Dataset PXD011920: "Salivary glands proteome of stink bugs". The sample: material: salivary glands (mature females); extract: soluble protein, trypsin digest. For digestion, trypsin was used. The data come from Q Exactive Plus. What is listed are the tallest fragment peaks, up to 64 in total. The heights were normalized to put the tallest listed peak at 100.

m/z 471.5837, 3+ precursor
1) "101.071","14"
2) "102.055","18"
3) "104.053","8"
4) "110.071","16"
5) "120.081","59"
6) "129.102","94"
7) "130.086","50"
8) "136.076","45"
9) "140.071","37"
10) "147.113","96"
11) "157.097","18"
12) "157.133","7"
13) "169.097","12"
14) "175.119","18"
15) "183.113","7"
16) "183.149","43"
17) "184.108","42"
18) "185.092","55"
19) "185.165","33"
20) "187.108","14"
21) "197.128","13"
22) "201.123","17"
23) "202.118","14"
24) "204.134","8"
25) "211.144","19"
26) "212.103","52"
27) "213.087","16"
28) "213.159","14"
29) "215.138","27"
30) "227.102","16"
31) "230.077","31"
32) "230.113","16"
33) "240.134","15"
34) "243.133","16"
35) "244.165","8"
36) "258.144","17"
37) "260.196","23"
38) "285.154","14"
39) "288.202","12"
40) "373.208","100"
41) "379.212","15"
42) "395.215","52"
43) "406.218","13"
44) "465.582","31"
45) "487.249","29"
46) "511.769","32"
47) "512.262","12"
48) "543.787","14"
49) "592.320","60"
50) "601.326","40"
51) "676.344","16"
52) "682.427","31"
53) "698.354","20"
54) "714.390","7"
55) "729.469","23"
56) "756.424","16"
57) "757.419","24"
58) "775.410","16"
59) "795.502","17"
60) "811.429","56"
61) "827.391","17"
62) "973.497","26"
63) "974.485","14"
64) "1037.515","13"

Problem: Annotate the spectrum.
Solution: 147.113 = y1 +K; 373.208 = y3 +PE; 187.108 = y3++; 757.419 = y6 +LRD; 379.212 = y6++; 973.497 = y8 +SE; 487.249 = y8++; 543.787 = y9++ +L; 592.320 = y10++ +P; 395.215 = y10+++; 230.113 = b2 +QT; 129.102 = y1-H2O; 130.086 = y1-NH3; 258.144 = y2-H2O; 212.103 = b2-H2O; 213.087 = b2-NH3; 511.769 = b9-H2O++; 512.262 = b9-NH3++; 101.071 = a1; 202.118 = a2; 465.582 = precursor-H2O+++; 102.055 = imm(E)

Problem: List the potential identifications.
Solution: QTPLSELRDPEK
Posterior probability: 0.99
Competing matches: none close